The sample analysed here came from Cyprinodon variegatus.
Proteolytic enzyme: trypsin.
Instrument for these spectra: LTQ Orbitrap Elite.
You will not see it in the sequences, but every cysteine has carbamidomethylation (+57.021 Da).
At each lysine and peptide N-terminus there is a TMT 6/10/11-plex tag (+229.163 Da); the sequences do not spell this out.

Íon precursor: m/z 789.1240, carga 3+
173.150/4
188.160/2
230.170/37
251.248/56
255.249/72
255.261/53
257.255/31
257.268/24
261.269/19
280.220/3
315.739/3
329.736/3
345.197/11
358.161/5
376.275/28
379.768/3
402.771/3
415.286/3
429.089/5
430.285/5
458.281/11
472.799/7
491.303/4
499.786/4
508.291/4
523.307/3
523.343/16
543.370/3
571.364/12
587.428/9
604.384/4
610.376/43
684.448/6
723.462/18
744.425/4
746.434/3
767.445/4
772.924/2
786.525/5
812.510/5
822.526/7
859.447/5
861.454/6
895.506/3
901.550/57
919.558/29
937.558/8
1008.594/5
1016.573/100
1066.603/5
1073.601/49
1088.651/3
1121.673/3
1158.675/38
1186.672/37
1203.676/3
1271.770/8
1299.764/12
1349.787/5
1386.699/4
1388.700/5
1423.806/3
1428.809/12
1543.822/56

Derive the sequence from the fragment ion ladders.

Precursor m/z = 789.1240, charge = 3+, neutral mass = 2364.350 Da.

For the y series, read from the C-terminus and start from water plus a proton (19.018):
y1 376.275: +357.257 = K(+229.16)
y2 523.343: +147.068 = F
y3 610.376: +87.033 = S
y4 723.462: +113.086 = L/I
y5 822.526: +99.064 = V
y6 937.558: +115.032 = D
y7 1066.603: +129.045 = E
y 1349.787: +283.184 = a gap, not read here
The last y ion falls 1015.57 short of MH+, which corresponds to a gap, not read here

In the b series, reading runs from the N-terminus and begins at a proton (1.007):
b1 587.428: +586.421 = K(+229.16) with the terminal +229.16
b3 786.525: +199.097 = tentatively A + Q, order unknown
b4 901.550: +115.025 = D
b5 1016.573: +115.023 = maybe D
b6 1073.601: +57.028 = G
b7 1186.672: +113.071 = L/I
b8 1299.764: +113.092 = L/I
b9 1428.809: +129.045 = E
b10 1543.822: +115.013 = D

Sequence with mass gaps: K(199.097 Da)D(115.023 Da)GLLEDVLSFK. L is written for L/I.

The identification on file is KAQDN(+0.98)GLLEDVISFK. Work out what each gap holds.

199.097 Da is AQ, whose residues add up to 199.096.
115.023 Da is N(+0.98), whose residues add up to 115.027.
Calculated mass 2364.351 Da; observed 2364.350 Da.

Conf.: 99%
Peak labels: 1016.573 = b5, 901.550 = b4, 1543.822 = b10, 1073.601 = b6, 610.376 = y3, 1186.672 = b7, 230.170 = intact tag, 376.275 = y1, 723.462 = y4, 523.343 = y2, 1299.764 = b8, 1428.809 = b9, 587.428 = b1, 1271.770 = a8, 937.558 = y6, 822.526 = y5, 786.525 = b3, 1066.603 = y7, 358.161 = internal-LED, 1349.787 = y10, 499.786 = b5-H2O++, 329.736 = b2++